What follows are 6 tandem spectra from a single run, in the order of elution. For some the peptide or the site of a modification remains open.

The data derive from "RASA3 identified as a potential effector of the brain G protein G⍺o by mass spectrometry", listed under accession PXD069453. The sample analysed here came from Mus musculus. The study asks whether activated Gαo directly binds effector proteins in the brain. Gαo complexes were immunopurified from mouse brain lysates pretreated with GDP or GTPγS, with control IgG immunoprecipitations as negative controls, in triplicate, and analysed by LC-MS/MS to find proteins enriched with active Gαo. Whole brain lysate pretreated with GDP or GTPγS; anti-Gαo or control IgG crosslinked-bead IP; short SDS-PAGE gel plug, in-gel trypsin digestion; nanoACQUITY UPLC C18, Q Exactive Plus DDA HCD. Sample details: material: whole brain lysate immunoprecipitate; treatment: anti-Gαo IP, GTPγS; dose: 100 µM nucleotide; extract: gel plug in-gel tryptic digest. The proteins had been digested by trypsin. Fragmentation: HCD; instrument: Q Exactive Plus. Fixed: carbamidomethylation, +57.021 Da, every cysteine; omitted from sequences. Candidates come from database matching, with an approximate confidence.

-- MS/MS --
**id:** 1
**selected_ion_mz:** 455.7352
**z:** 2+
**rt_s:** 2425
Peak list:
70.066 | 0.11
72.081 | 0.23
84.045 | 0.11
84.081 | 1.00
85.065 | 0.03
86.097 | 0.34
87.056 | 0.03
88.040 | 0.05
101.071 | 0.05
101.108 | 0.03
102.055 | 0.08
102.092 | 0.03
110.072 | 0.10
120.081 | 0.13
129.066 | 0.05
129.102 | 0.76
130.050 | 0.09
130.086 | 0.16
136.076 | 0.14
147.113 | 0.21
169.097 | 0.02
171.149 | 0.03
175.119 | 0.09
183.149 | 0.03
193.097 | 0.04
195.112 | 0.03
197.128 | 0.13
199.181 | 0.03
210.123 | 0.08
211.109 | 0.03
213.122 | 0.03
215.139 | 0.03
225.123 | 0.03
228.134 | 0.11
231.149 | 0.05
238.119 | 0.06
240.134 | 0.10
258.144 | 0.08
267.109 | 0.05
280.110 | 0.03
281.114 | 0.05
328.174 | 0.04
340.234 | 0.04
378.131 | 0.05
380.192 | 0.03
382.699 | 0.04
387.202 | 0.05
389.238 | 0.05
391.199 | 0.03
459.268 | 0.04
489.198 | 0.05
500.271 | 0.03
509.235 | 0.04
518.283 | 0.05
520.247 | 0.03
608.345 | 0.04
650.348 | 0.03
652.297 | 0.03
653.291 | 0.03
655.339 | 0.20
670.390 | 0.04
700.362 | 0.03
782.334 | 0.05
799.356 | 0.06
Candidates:
* [Acetyl]-NVHELEK	0.80
Peak labels: 72.08 [immonium V], 84.05 [immonium E-H2O], 84.08 [immonium K-NH3], 86.10 [immonium L/I], 87.06 [immonium N], 101.11 [immonium K], 102.06 [immonium E], 110.07 [immonium H], 129.07 [a1+], 129.10 [y1-H2O+], 130.09 [y1-NH3+], 147.11 [y1+], 228.13 [a2+], 238.12 [b2-H2O+], 258.14 [y2-H2O+], 328.17 [y5++], 380.19 [int. HEL], 389.24 [y3+], 500.27 [y4-H2O+], 509.24 [int. HELE], 518.28 [y4+], 655.34 [y5+]

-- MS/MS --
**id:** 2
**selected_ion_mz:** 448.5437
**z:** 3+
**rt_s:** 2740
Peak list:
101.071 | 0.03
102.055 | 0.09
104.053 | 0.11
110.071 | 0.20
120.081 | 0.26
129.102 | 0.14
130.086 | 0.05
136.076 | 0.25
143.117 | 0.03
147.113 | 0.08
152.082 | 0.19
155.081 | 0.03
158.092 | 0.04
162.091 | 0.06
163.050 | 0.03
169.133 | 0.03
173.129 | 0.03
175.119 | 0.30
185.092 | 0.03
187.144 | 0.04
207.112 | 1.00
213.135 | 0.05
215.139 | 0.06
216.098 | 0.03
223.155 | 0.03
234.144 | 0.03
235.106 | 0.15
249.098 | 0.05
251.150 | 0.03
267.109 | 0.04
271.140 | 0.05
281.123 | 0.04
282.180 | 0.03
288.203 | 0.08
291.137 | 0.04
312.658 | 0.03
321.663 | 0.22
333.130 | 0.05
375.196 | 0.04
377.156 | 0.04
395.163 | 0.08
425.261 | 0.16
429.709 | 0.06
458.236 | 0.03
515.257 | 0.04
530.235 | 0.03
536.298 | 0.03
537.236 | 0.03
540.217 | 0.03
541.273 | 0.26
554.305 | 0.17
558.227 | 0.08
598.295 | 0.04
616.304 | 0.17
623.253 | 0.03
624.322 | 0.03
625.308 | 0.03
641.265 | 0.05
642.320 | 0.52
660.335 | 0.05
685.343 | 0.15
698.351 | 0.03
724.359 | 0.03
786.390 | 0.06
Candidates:
* [Acetyl]-HTNYTMEHIR	0.45
* [Acetyl]-HTNYTMEHLR	0.45
Mass alone cannot separate the I and L versions.
Peak labels (first sequence): 102.06 [immonium E], 104.05 [immonium M], 110.07 [immonium H], 136.08 [immonium Y], 152.08 [a1+], 158.09 [y1-NH3+], 175.12 [y1+], 213.14 [y3++], 281.12 [b2+], 288.20 [y2+], 377.16 [b3-H2O+], 395.16 [b3+], 425.26 [y3+], 530.24 [a4+], 536.30 [y4-H2O+], 540.22 [b4-H2O+], 554.31 [y4+], 558.23 [b4+], 641.27 [b5-H2O+], 685.34 [y5+], 786.39 [y6+]

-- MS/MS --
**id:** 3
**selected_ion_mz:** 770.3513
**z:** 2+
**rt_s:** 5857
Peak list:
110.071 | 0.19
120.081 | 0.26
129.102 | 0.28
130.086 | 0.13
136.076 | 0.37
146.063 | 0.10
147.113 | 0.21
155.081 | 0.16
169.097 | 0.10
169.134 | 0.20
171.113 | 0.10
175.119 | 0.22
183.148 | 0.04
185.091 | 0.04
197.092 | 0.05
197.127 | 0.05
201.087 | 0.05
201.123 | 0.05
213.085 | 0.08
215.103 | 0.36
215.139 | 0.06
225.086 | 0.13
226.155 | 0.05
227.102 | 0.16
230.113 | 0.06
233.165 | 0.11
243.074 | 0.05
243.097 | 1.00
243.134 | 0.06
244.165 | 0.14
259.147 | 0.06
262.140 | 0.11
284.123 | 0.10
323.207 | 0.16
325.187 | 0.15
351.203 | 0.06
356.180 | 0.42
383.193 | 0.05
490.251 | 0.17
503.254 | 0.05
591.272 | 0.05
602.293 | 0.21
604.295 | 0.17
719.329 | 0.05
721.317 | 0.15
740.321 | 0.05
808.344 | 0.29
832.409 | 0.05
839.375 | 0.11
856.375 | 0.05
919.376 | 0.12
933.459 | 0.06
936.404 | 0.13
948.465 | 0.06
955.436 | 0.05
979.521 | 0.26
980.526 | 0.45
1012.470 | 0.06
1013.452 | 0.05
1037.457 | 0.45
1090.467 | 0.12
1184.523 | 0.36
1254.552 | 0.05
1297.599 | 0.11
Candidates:
* [Acetyl]-AELFTQSCADLDK	0.85
Peak labels: 120.08 [immonium F], 129.10 [y1-H2O+], 130.09 [y1-NH3+], 147.11 [y1+], 215.10 [a2+], 215.14 [int. EL-CO], 225.09 [b2-H2O+], 230.11 [int. TQ], 243.10 [b2+], 243.13 [int. EL], 262.14 [y2+], 356.18 [b3+], 490.25 [y4+], 503.25 [b4+], 604.30 [b5+], 721.32 [y6+], 808.34 [y7+], 919.38 [y8-NH3+], 936.40 [y8+], 1037.46 [y9+], 1184.52 [y10+], 1297.60 [y11+]

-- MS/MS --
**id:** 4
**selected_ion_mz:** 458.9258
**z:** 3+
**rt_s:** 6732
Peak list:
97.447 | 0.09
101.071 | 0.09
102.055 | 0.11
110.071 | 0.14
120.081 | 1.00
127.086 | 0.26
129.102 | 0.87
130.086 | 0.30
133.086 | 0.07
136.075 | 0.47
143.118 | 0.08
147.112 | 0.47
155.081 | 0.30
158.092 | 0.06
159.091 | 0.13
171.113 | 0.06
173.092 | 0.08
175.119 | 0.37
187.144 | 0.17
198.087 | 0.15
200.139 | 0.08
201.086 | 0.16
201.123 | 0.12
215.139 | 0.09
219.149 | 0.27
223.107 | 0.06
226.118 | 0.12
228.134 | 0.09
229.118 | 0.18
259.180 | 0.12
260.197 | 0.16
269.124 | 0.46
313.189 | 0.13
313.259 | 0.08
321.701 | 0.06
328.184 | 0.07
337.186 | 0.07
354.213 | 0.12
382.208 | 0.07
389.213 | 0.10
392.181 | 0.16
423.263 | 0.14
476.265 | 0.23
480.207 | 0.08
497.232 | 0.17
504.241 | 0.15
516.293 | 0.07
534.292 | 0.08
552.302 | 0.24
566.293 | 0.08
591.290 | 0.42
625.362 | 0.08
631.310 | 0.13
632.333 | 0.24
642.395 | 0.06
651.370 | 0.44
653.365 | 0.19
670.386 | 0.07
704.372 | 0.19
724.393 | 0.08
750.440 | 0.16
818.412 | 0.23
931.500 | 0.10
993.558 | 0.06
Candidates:
* [Delta:H(2)C(2)]-AGNLDKVVEYLK	0.90
Peak labels: 102.06 [immonium E], 127.09 [a2+], 129.10 [y1-H2O+], 130.09 [y1-NH3+], 136.08 [immonium Y], 147.11 [y1+], 155.08 [b2+], 260.20 [y2+], 269.12 [b3+], 328.18 [int. VVE], 354.21 [a4+], 382.21 [b4+], 392.18 [int. VEY], 423.26 [y3+], 480.21 [b5-NH3+], 497.23 [b5+], 534.29 [y4-H2O+], 552.30 [y4+], 651.37 [y5+], 724.39 [b7+], 750.44 [y6+], 993.56 [y8+]

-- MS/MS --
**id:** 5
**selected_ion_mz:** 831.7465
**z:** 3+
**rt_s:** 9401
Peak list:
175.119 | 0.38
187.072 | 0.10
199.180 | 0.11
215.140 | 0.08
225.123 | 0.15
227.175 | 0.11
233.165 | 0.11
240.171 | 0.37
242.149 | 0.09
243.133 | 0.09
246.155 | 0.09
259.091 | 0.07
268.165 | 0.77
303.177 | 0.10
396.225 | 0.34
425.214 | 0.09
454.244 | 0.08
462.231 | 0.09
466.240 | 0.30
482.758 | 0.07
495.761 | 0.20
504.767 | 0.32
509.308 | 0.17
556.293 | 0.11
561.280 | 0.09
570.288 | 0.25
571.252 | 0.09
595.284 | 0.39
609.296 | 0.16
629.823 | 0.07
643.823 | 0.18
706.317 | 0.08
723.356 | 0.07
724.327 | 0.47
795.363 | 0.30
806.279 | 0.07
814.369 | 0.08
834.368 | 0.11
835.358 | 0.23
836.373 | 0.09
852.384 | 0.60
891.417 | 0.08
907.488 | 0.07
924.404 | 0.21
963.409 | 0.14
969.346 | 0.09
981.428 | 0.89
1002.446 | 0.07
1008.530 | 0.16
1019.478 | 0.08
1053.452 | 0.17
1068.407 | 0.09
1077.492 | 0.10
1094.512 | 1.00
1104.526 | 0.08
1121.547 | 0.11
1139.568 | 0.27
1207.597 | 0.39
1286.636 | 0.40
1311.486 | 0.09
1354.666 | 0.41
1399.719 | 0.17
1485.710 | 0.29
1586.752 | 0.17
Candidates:
* [Delta:H(2)C(2)]-LQQLFNHTMFILEQEEYQR	0.65
Peak labels: 175.12 [y1+], 199.18 [int. IL-CO], 215.14 [int. LE-CO], 225.12 [int. LE-H2O], 227.18 [int. IL], 240.17 [a2+], 242.15 [int. QL], 243.13 [int. LE], 259.09 [int. EE], 268.17 [b2+], 303.18 [y2+], 396.23 [b3+], 454.24 [b7++], 466.24 [y3+], 495.76 [b8-H2O++], 504.77 [b8++], 509.31 [b4+], 561.28 [b9-H2O++], 570.29 [b9++], 595.28 [y4+], 643.82 [b10++], 706.32 [y5-H2O+], 724.33 [y5+], 834.37 [y6-H2O+], 835.36 [y6-NH3+], 852.38 [y6+], 907.49 [b7+], 963.41 [y7-H2O+], 981.43 [y7+], 1008.53 [b8+], 1077.49 [y8-NH3+], 1094.51 [y8+], 1104.53 [y17-H2O++], 1121.55 [b9-H2O+], 1139.57 [b9+], 1207.60 [y9+], 1286.64 [b10+], 1354.67 [y10+], 1399.72 [b11+], 1485.71 [y11+], 1586.75 [y12+]

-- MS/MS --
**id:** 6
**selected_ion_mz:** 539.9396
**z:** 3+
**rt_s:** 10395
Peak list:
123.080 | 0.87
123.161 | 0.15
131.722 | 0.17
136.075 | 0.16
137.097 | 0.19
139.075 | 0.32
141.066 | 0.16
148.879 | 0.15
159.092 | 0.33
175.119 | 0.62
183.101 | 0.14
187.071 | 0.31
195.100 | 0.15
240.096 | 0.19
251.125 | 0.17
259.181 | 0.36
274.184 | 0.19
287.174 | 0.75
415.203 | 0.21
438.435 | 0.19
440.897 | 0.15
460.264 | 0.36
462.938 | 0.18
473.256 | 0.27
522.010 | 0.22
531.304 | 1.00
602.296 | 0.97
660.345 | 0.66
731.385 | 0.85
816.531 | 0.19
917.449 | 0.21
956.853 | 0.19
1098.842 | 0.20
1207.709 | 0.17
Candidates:
* [Delta:H(2)C(2)]-FLWEVGEAEAWVR	0.85
Peak labels: 159.09 [immonium W], 175.12 [y1+], 187.07 [int. GE], 259.18 [a2+], 274.18 [y2+], 287.17 [b2+], 460.26 [y3+], 473.26 [b3+], 531.30 [y4+], 602.30 [b4+], 660.35 [y5+], 731.39 [y6+], 917.45 [y8+]